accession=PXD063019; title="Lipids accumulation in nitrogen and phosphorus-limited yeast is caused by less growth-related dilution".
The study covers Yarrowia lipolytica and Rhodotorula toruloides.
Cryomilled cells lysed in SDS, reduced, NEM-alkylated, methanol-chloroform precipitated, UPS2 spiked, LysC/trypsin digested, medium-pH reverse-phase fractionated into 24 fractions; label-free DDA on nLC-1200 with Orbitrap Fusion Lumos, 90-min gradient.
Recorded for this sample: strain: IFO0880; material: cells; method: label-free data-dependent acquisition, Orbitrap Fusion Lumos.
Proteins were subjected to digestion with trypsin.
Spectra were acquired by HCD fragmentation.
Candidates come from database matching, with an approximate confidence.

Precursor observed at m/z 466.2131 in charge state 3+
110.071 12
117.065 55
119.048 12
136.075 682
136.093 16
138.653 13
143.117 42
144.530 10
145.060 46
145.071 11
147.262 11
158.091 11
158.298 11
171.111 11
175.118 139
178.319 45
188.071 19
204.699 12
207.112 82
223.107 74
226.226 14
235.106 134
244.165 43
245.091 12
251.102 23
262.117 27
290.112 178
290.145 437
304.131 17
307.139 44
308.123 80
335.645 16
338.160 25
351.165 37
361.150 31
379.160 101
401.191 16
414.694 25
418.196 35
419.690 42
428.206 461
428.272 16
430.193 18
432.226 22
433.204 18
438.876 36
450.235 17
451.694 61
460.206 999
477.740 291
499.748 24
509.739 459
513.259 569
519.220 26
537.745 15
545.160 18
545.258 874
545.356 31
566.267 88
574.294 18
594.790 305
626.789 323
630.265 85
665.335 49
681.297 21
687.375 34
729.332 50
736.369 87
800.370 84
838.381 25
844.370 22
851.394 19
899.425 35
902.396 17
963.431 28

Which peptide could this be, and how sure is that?
GSYAVPM[Oxidation]RGGDDR (99%)

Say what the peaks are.
  460.206 y8^2+
  545.258 y10^2+
  136.075 imm. Y
  513.259 y10-64^2+
  428.206 y8-64^2+
  509.739 y9^2+
  290.145 y2
  626.789 y11^2+
  594.790 y11-64^2+
  477.740 y9-64^2+
  290.112 b3-18
  175.118 y1
  235.106 internal YA
  379.160 b4
  630.265 internal PM[Oxidation]RGGD
  207.112 internal YA-28
  308.123 b3
  451.694 y8-17^2+
  117.065 a2
  145.060 b2
  143.117 internal AV-28
  351.165 a4
  418.196 y11^3+
  361.150 b4-18
  519.220 y5
  338.160 y6^2+
  251.102 y5-18^2+
  158.091 y1-17
  171.111 internal AV